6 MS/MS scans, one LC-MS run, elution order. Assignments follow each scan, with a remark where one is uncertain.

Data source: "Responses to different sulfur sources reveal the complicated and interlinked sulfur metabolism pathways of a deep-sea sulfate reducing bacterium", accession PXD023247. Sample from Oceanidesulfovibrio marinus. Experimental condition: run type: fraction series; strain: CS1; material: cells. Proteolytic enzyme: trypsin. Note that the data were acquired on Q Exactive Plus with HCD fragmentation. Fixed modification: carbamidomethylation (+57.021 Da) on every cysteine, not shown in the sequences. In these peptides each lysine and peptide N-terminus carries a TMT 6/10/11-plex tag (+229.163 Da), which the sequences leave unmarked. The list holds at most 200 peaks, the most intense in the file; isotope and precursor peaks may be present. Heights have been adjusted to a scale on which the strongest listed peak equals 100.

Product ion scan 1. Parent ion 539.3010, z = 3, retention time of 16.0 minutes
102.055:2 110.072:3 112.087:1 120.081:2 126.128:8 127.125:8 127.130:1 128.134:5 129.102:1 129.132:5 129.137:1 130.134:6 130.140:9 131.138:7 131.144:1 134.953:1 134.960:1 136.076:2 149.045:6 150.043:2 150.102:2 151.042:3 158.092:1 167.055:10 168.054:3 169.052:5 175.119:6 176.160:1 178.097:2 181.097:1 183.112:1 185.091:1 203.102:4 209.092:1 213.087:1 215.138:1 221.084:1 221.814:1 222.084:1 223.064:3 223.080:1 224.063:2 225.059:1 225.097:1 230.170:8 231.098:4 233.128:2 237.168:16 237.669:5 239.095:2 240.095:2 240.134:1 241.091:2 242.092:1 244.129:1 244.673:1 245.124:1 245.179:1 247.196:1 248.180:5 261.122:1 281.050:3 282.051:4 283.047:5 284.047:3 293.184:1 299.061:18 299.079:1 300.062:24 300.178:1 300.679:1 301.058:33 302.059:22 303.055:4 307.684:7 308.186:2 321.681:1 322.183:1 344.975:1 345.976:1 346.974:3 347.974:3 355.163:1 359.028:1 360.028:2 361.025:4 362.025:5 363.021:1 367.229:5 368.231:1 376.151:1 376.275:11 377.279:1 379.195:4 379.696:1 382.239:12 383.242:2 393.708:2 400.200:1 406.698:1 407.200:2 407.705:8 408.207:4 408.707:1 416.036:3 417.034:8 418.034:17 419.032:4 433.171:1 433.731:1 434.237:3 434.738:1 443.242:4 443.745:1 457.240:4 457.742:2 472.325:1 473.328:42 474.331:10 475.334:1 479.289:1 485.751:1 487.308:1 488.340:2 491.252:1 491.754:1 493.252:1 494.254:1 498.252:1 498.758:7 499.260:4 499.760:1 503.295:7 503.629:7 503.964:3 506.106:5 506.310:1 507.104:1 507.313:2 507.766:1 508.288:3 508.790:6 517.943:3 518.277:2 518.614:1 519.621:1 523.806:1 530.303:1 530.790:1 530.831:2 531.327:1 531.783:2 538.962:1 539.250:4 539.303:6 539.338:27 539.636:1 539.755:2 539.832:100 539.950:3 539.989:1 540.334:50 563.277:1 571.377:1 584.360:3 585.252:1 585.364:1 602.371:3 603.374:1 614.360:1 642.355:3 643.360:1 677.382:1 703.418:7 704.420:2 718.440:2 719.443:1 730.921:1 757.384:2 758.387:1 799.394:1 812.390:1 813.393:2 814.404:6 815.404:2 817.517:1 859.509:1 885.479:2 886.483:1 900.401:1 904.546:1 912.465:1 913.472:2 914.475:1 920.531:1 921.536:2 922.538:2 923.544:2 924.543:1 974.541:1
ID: HP(ox)YNGVTEPK 70%; alternatively none of these 30%
Peak labels:
102.06  E immonium
110.07  H immonium
126.13  reporter ion
127.13  reporter ion
127.13  reporter ion
128.13  reporter ion
129.13  reporter ion
129.14  reporter ion
130.13  reporter ion
130.14  reporter ion
131.14  reporter ion
131.14  reporter ion
136.08  Y immonium
230.17  intact tag
237.17  y2^2
237.67  y2^2 isotope
367.23  b1
368.23  b1 isotope
376.28  y1
377.28  y1 isotope
379.20  b4^2
379.70  b4^2 isotope
407.71  b5^2
408.21  b5^2 isotope
408.71  b5^2 2nd isotope
457.24  b6^2
457.74  b6^2 isotope
473.33  y2
474.33  y2 isotope
475.33  y2 2nd isotope
498.76  b7-18^2
499.26  b7-18^2 isotope
499.76  b7-18^2 2nd isotope
507.77  b7^2
539.30  prec^3
539.64  prec^3 isotope
563.28  b8-18^2
584.36  y3-18
585.36  y3-18 isotope
602.37  y3
603.37  y3 isotope
703.42  y4
704.42  y4 isotope
757.38  b4
758.39  b4 isotope
814.40  b5
815.40  b5 isotope
859.51  y6
885.48  a6
886.48  a6 isotope
913.47  b6
914.48  b6 isotope

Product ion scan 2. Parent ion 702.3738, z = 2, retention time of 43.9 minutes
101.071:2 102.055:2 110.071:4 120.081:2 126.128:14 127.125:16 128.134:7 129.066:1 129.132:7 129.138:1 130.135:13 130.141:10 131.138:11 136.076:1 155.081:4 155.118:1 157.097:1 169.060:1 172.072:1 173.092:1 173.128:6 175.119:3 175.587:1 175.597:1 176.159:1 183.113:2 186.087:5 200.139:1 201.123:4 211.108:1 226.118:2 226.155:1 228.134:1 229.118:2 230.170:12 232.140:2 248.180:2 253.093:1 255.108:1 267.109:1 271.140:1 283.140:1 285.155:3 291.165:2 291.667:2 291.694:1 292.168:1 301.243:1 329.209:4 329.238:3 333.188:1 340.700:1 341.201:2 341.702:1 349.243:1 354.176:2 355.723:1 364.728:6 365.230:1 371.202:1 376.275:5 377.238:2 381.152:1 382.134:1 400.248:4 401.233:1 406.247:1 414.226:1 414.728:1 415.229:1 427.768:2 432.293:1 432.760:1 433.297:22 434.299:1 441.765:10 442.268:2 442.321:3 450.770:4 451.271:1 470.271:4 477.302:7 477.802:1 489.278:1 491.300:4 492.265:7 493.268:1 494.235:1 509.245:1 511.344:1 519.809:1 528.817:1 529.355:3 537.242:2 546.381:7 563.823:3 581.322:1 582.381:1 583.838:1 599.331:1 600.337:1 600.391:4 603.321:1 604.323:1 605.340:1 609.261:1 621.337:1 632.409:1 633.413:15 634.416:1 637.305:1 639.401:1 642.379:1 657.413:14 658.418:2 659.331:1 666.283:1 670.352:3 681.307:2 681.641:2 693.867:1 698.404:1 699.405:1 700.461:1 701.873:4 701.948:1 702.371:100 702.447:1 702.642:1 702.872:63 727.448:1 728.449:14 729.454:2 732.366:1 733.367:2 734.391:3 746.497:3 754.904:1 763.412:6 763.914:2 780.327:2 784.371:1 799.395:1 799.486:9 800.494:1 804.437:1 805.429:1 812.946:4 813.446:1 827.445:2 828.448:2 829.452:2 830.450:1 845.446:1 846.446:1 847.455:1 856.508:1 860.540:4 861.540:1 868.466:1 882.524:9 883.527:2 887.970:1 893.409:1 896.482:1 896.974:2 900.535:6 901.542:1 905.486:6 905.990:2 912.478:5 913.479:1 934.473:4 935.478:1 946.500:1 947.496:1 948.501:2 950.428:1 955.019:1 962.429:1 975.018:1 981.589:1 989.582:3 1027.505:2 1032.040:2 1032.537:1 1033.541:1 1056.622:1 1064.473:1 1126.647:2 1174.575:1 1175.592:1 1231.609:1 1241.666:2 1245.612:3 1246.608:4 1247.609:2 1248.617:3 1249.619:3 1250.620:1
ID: FDIEAEVVD(-h2o)R 40%; alternatively none of these 60%
Peak labels:
102.06  E immonium
120.08  F immonium
126.13  reporter ion
127.13  reporter ion
128.13  reporter ion
129.13  reporter ion
129.14  reporter ion
130.14  reporter ion
130.14  reporter ion
131.14  reporter ion
175.12  y1
230.17  intact tag
255.11  y2-17
349.24  a1
354.18  y3-17
371.20  y3
377.24  b1
470.27  y4
492.27  b2
493.27  b2 isotope
670.35  y6
702.37  prec^2
702.87  prec^2 isotope
734.39  b4
799.40  y7
805.43  b5
912.48  y8
913.48  y8 isotope
934.47  b6
935.48  b6 isotope
1027.51  y9
1033.54  b7

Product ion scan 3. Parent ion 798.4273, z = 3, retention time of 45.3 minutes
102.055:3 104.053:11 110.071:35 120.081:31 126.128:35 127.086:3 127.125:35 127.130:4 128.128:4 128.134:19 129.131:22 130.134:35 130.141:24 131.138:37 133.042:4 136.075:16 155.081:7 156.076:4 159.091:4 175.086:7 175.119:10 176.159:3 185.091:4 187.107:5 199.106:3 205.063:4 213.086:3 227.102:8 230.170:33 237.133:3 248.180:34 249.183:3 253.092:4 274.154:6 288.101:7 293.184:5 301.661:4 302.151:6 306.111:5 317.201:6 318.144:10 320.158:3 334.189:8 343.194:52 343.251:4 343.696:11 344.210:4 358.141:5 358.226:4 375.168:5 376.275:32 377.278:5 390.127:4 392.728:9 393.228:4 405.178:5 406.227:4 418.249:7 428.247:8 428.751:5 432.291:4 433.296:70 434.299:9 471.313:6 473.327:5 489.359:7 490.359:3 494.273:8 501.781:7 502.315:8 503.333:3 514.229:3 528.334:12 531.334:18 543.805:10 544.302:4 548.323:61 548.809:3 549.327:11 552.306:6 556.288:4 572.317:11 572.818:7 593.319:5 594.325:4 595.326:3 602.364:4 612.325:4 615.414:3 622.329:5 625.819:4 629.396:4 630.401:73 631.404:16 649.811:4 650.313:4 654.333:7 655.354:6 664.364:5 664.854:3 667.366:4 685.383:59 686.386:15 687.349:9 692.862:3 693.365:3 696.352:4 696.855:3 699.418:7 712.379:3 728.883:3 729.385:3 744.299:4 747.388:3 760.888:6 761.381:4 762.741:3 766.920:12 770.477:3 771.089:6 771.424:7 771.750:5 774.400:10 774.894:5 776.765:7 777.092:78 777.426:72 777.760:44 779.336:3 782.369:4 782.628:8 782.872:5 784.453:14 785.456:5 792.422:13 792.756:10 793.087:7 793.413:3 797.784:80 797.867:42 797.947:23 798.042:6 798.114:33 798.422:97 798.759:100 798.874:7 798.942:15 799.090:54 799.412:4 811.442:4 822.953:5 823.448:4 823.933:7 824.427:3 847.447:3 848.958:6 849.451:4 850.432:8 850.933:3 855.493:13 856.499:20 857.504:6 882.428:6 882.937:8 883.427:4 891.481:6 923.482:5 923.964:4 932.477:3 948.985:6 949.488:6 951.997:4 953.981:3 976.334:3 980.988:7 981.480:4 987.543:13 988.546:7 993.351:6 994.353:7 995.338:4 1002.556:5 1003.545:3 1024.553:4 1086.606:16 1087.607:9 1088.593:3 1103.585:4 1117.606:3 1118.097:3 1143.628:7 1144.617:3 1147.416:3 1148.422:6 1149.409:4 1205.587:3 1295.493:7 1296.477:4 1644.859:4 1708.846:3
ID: STIVPEMVGM(ox)TFAVHN(deam)GK 99%
Peak labels:
102.06  E immonium
104.05  M immonium
110.07  H immonium
120.08  F immonium
126.13  reporter ion
127.13  reporter ion
127.13  reporter ion
128.13  reporter ion
128.13  reporter ion
129.13  reporter ion
130.13  reporter ion
130.14  reporter ion
131.14  reporter ion
199.11  int PE-28
205.06  int GM(ox)
227.10  int PE
230.17  intact tag
237.13  int VH
253.09  int HN(deam)
288.10  int GM(ox)T-18
302.15  int TFA-18
306.11  int GM(ox)T
317.20  b1
320.16  int TFA
343.19  y4^2
343.70  y4^2 isotope
358.14  int PEM
376.28  y1
377.28  y1 isotope
392.73  y5^2
393.23  y5^2 isotope
405.18  int VGM(ox)T
418.25  b2
428.25  y6^2
428.75  y6^2 isotope
433.30  y2
434.30  y2 isotope
501.78  y7^2
514.23  int PEMVG
531.33  b3
548.32  y3
549.33  y3 isotope
552.31  y8^2
625.82  y9^2
630.40  b4
631.40  b4 isotope
654.33  y10^2
685.38  y4
686.39  y4 isotope
777.09  prec-64^3
777.43  prec-64^3 isotope
777.76  prec-64^3 2nd isotope
784.45  y5
785.46  y5 isotope
792.42  prec-18^3
792.76  prec-18^3 isotope
793.09  prec-18^3 2nd isotope
798.42  prec^3
798.76  prec^3 isotope
799.09  prec^3 2nd isotope
850.43  y14-64^2
850.93  y14-64^2 isotope
855.49  y6
856.50  b6
857.50  b6 isotope
882.43  y14^2
882.94  y14^2 isotope
923.48  b15^2
980.99  b16^2
987.54  b7
988.55  b7 isotope
1002.56  y7
1086.61  b8
1087.61  b8 isotope
1143.63  b9

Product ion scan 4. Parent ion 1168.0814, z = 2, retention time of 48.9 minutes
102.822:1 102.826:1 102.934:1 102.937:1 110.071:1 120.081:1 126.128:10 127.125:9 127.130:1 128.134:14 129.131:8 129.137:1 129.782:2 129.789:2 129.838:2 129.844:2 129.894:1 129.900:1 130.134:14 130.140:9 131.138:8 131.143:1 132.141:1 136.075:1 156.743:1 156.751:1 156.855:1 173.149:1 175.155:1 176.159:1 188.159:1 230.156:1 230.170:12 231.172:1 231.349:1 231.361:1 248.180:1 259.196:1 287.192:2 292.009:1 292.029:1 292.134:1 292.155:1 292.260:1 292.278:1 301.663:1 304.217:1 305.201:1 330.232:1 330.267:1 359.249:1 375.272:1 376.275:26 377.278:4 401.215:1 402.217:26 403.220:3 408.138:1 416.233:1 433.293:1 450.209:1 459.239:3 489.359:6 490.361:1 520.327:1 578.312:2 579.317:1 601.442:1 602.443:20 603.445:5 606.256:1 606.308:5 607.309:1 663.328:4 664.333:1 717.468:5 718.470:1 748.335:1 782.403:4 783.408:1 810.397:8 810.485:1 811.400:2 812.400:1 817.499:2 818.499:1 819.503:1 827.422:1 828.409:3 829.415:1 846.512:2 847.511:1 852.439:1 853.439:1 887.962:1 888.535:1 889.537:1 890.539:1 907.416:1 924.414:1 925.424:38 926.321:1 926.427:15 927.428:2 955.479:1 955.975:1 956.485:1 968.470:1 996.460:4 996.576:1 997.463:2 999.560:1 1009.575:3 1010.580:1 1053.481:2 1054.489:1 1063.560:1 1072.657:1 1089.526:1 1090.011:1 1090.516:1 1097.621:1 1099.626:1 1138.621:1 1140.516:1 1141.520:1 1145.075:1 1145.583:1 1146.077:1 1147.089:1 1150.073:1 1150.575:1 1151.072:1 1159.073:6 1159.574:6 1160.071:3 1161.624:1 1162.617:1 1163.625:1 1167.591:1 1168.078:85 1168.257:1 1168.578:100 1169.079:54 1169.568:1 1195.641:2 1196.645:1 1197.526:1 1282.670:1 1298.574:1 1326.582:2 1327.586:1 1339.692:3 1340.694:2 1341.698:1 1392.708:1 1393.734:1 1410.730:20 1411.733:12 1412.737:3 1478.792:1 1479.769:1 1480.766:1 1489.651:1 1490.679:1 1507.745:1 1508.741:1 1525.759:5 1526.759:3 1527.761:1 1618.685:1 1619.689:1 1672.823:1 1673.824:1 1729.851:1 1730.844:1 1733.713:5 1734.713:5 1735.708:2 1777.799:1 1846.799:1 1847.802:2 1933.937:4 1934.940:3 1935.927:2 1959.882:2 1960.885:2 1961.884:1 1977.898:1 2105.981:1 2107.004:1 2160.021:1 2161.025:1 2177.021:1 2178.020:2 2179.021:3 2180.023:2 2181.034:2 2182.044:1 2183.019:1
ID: GDGFGFN(deam)AGSGEYEDLIK 99%
Peak labels:
120.08  F immonium
126.13  reporter ion
127.13  reporter ion
127.13  reporter ion
128.13  reporter ion
129.13  reporter ion
129.14  reporter ion
130.13  reporter ion
130.14  reporter ion
131.14  reporter ion
131.14  reporter ion
132.14  reporter ion isotope
136.08  Y immonium
230.17  intact tag
231.17  intact tag isotope
259.20  a1
287.19  b1
359.25  y1-17
376.28  y1
377.28  y1 isotope
402.22  b2
403.22  b2 isotope
408.14  int YED
459.24  b3
489.36  y2
490.36  y2 isotope
578.31  a4
579.32  a4 isotope
602.44  y3
603.45  y3 isotope
606.31  b4
607.31  b4 isotope
663.33  b5
664.33  b5 isotope
717.47  y4
718.47  y4 isotope
782.40  a6
783.41  a6 isotope
810.40  b6
811.40  b6 isotope
812.40  b6 2nd isotope
828.41  y13-17^2
846.51  y5
847.51  y5 isotope
907.42  b7-18
925.42  b7
926.43  b7 isotope
927.43  b7 2nd isotope
968.47  a8
996.46  b8
997.46  b8 isotope
1009.58  y6
1010.58  y6 isotope
1053.48  b9
1054.49  b9 isotope
1138.62  y7
1140.52  b10
1141.52  b10 isotope
1159.07  prec-18^2
1159.57  prec-18^2 isotope
1160.07  prec-18^2 2nd isotope
1168.08  prec^2
1168.58  prec^2 isotope
1169.08  prec^2 2nd isotope
1195.64  y8
1196.65  y8 isotope
1197.53  b11
1282.67  y9
1326.58  b12
1327.59  b12 isotope
1339.69  y10
1340.69  y10 isotope
1341.70  y10 2nd isotope
1392.71  y11-18
1410.73  y11
1411.73  y11 isotope
1412.74  y11 2nd isotope
1489.65  b13
1507.75  y12-18
1508.74  y12-17
1525.76  y12
1526.76  y12 isotope
1527.76  y12 2nd isotope
1618.69  b14
1619.69  b14 isotope
1672.82  y13
1673.82  y13 isotope
1729.85  y14
1730.84  y14 isotope
1733.71  b15
1734.71  b15 isotope
1735.71  b15 2nd isotope
1846.80  b16
1847.80  b16 isotope
1933.94  y16
1934.94  y16 isotope
1935.93  y16 2nd isotope
1959.88  b17
1960.89  b17 isotope
1961.88  b17 2nd isotope

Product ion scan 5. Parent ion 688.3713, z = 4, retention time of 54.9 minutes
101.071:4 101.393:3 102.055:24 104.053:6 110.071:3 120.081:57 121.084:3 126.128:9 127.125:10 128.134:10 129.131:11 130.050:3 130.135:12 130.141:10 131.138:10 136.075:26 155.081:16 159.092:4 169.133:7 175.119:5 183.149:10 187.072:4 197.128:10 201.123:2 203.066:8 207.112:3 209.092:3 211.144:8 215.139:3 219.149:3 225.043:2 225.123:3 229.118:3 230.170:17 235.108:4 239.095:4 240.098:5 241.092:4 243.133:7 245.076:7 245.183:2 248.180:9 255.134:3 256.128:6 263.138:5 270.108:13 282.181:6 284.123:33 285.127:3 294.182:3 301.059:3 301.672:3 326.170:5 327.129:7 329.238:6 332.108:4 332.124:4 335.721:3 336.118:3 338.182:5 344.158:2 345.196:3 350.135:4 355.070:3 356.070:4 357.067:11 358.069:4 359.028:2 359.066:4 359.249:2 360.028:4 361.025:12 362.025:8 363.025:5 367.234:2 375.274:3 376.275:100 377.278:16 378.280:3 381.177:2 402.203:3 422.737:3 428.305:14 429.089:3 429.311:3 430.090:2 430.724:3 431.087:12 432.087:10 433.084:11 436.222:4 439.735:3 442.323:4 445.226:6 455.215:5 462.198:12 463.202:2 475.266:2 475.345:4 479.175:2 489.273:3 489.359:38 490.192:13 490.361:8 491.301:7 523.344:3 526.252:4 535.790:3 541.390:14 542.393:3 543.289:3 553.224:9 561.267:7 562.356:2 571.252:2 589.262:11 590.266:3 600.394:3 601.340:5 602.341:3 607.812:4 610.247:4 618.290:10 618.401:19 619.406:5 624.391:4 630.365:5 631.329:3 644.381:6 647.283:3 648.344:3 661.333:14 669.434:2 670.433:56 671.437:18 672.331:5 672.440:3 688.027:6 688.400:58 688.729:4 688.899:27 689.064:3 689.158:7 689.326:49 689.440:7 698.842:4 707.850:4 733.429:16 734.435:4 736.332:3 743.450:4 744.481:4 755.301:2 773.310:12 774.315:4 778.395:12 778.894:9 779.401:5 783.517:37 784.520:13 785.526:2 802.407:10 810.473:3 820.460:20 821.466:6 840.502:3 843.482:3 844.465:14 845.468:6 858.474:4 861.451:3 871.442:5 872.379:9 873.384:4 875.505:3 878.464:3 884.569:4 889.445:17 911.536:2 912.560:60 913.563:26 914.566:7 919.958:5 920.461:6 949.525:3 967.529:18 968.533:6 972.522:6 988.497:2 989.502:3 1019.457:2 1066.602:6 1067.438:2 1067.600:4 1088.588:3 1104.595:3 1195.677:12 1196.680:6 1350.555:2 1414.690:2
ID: VVLELEPGEPGDGYVFSDEIK 99%
Peak labels:
102.06  E immonium
120.08  F immonium
121.08  F immonium isotope
126.13  reporter ion
127.13  reporter ion
128.13  reporter ion
129.13  reporter ion
130.14  reporter ion
130.14  reporter ion
131.14  reporter ion
136.08  Y immonium
155.08  int PG
187.07  int GE
203.07  int SD
207.11  int FS-28
215.14  int LE-28
225.12  int LE-18
230.17  intact tag
235.11  int FS
243.13  int LE
245.08  int DE
245.18  y2^2
263.14  int YV
270.11  int PGD
284.12  int EPG
285.13  int EPG isotope
327.13  int PGDG
329.24  b1
332.11  int SDE
332.12  int FSD-18
336.12  int DGY
350.14  int FSD
359.25  y1-17
376.28  y1
377.28  y1 isotope
378.28  y1 2nd isotope
381.18  int PGEP
428.31  b2
429.31  b2 isotope
475.27  y6-18^2
479.18  int FSDE
489.36  y2
490.19  int PGDGY
490.36  y2 isotope
541.39  b3
542.39  b3 isotope
553.22  int PGEPGD
589.26  int PGDGYV
590.27  int PGDGYV isotope
600.39  y3-18
618.40  y3
619.41  y3 isotope
670.43  b4
671.44  b4 isotope
672.44  b4 2nd isotope
733.43  y4
734.44  y4 isotope
778.40  y12^2
778.89  y12^2 isotope
779.40  y12^2 2nd isotope
783.52  b5
784.52  b5 isotope
785.53  b5 2nd isotope
820.46  y5
821.47  y5 isotope
884.57  a6
912.56  b6
913.56  b6 isotope
914.57  b6 2nd isotope
919.96  y15^2
920.46  y15^2 isotope
949.53  y6-18
967.53  y6
968.53  y6 isotope
1066.60  y7
1067.60  y7 isotope
1195.68  b9
1196.68  b9 isotope

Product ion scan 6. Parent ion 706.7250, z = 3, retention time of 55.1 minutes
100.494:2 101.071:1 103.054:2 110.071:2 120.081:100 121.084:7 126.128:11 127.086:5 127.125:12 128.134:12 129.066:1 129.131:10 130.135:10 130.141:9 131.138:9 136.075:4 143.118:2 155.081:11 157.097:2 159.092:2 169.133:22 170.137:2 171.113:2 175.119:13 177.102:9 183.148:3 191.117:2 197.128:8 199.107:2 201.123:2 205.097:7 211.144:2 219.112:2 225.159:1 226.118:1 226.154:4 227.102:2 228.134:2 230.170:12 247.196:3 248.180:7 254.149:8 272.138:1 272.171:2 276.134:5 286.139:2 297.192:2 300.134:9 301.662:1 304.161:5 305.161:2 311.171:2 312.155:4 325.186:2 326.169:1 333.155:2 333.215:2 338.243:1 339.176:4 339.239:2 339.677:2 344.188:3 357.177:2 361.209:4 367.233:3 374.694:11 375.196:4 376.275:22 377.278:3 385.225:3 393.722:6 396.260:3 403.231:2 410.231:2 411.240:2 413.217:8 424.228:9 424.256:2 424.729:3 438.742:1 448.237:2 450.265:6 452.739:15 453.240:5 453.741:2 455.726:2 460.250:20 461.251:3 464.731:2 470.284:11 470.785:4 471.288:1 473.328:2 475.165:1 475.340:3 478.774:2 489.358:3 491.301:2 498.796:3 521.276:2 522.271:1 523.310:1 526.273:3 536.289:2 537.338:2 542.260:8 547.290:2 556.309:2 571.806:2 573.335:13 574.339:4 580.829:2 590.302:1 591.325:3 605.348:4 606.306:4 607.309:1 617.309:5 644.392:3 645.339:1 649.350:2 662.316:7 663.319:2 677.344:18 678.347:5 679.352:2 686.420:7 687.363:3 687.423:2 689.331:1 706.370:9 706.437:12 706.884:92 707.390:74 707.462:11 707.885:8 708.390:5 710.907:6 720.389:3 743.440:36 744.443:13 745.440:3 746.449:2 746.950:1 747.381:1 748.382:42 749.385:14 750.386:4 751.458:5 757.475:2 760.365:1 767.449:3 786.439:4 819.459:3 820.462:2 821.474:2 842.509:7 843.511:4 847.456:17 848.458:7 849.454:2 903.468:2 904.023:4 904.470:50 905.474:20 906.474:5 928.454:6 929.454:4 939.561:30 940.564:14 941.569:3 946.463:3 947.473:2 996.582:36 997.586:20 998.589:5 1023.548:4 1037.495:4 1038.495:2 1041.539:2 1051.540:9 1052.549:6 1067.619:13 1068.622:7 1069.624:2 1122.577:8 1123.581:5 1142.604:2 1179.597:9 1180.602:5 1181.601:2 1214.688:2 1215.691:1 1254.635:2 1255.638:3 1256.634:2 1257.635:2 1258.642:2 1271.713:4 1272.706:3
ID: W(diox)TGAAVGFAGPVGLLGVER 90%
Peak labels:
101.07  int GA-28
120.08  F immonium
121.08  F immonium isotope
126.13  reporter ion
127.09  int GP-28
127.13  reporter ion
128.13  reporter ion
129.07  int GA
129.13  reporter ion
130.14  reporter ion
130.14  reporter ion
131.14  reporter ion
143.12  int AV-28
155.08  int GP
157.10  int VG
159.09  W immonium
169.13  int PV-28
170.14  int PV-28 isotope
171.11  int AV
175.12  y1
177.10  int GF-28
191.12  int FA-28
197.13  int PV
205.10  int GF
219.11  int FA
226.12  int AGP
228.13  int AVG
230.17  intact tag
254.15  int GPV
276.13  int GFA
286.14  int GVE
304.16  y2
305.16  y2 isotope
311.17  int GPVG
325.19  int AGPV
333.16  int GFAG
367.23  int PVGL
403.23  y3
448.24  b1
460.25  y4
461.25  y4 isotope
470.28  y9^2
470.79  y9^2 isotope
471.29  y9^2 2nd isotope
498.80  y10^2
537.34  int PVGLLG
556.31  y5-17
573.34  y5
574.34  y5 isotope
606.31  b3
607.31  b3 isotope
649.35  a4
677.34  b4
678.35  b4 isotope
679.35  b4 2nd isotope
686.42  y6
687.42  y6 isotope
720.39  a5
743.44  y7
744.44  y7 isotope
745.44  y7 2nd isotope
746.45  y7 3rd isotope
748.38  b5
749.39  b5 isotope
750.39  b5 2nd isotope
819.46  a6
820.46  a6 isotope
842.51  y8
843.51  y8 isotope
847.46  b6
848.46  b6 isotope
849.45  b6 2nd isotope
904.47  b7
905.47  b7 isotope
906.47  b7 2nd isotope
939.56  y9
940.56  y9 isotope
941.57  y9 2nd isotope
996.58  y10
997.59  y10 isotope
998.59  y10 2nd isotope
1023.55  a8
1051.54  b8
1052.55  b8 isotope
1067.62  y11
1068.62  y11 isotope
1069.62  y11 2nd isotope
1122.58  b9
1123.58  b9 isotope
1179.60  b10
1180.60  b10 isotope
1181.60  b10 2nd isotope
1214.69  y12
1215.69  y12 isotope
1271.71  y13
1272.71  y13 isotope